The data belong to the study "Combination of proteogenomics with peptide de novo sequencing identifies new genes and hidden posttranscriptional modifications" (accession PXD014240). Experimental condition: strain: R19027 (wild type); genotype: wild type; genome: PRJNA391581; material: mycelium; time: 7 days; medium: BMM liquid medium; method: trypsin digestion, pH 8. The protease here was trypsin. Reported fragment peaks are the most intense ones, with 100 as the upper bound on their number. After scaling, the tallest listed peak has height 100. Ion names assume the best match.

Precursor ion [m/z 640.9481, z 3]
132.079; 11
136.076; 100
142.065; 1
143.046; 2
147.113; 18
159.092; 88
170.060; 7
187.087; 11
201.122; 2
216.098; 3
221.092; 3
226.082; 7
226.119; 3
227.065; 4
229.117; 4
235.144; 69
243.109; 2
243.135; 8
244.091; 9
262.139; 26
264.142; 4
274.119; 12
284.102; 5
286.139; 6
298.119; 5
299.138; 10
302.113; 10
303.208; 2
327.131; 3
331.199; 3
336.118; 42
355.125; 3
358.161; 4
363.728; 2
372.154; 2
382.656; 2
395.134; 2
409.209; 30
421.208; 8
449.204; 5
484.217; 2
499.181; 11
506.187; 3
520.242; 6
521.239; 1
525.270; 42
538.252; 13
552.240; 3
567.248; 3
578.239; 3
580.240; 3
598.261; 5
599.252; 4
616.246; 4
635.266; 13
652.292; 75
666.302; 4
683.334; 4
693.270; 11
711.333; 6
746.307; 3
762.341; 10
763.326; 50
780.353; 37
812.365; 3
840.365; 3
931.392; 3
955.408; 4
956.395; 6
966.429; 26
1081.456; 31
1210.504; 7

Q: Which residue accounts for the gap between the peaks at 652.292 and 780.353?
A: Observed difference: 128.061. Matching residue: glutamine (Q). Residue mass: 128.059.

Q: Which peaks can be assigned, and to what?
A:
147.113 y1
262.139 y2
409.209 y3
538.252 y4
652.292 y5
780.353 y6
966.429 y7
1081.456 y8
1210.504 y9
711.333 b6
840.365 b7
955.408 b8
520.242 y4-H2O
762.341 y6-H2O
763.326 y6-NH3
580.240 b5-H2O
235.144 a2
635.266 precursor-NH3+++
201.122 DL-CO internal
216.098 NE-CO internal
221.092 YG internal
226.082 NE-H2O internal
229.117 DL internal
243.109 QN internal
243.135 LE internal
244.091 NE internal
274.119 DW-CO internal
286.139 GDL internal
299.138 YY-CO internal
302.113 DW internal
327.131 YY internal
336.118 YGD internal
358.161 DLE internal
372.154 QNE internal
449.204 YGDL internal
499.181 YYGD internal
506.187 NEFD internal
136.076 imm. Y
159.092 imm. W

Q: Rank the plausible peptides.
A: VYYGDLEDWQNEFDK (very strong)

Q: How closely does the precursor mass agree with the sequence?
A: A theoretical m/z of 640.9477 puts the error at +0.6 ppm.

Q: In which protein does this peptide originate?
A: Polyketide synthase (SMACR_03130, A0A8S9A1B2), residues 1434 to 1448 (other genes whose proteins hold it: 1).